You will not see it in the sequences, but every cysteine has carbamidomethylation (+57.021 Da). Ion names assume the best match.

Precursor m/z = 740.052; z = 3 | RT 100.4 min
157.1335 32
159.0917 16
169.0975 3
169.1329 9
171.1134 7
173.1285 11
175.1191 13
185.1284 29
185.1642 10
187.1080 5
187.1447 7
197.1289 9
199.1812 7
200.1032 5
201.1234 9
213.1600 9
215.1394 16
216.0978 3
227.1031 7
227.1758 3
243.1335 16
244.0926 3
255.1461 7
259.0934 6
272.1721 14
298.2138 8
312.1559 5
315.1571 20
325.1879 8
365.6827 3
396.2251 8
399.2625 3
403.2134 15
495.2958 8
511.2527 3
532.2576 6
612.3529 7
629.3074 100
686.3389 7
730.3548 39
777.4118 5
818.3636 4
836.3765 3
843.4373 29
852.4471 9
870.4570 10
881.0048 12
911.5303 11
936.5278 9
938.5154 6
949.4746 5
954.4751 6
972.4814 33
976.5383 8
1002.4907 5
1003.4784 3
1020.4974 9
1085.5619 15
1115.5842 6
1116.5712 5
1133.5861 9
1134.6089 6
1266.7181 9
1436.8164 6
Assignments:
175.12 y1
272.17 y2
403.21 y3
532.26 y4
629.31 y5
315.16 y5²⁺
730.35 y6
365.68 y6²⁺
843.44 y7
972.48 y8
1085.56 y9
185.13 b2
298.21 b3
399.26 b4
777.41 b7
1020.50 b9
1133.59 b10
255.15 y2-NH3
954.48 y8-H2O
1002.49 b9-H2O
1003.48 b9-NH3
1115.58 b10-H2O
1116.57 b10-NH3
157.13 a2
187.14 int. LT-CO
197.13 int. LT-H2O
199.18 int. IL-CO
215.14 int. LT
216.10 int. TN
227.10 int. PE
227.18 int. IL
243.13 int. LE
244.09 int. DQ
Likeliest peptide: AILTTNYDQLLELTPEMPR - 0.99
Monoisotopic mass: 2217.1351 Da; Intensity explained: 68%; Backbone bonds with an ion: 14 of 18; Source protein: WD domain, G-beta repeat protein (MXAN_4130, Q1D4W8); Position in protein: 1239-1257; Residues whose order the peaks leave open: A1-I2, T5-Y7, D8-Q9

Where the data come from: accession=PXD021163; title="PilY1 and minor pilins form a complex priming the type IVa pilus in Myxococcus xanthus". Sample: Myxococcus xanthus DK 1622. Proteins were subjected to digestion with trypsin. Instrument for these spectra: Q Exactive.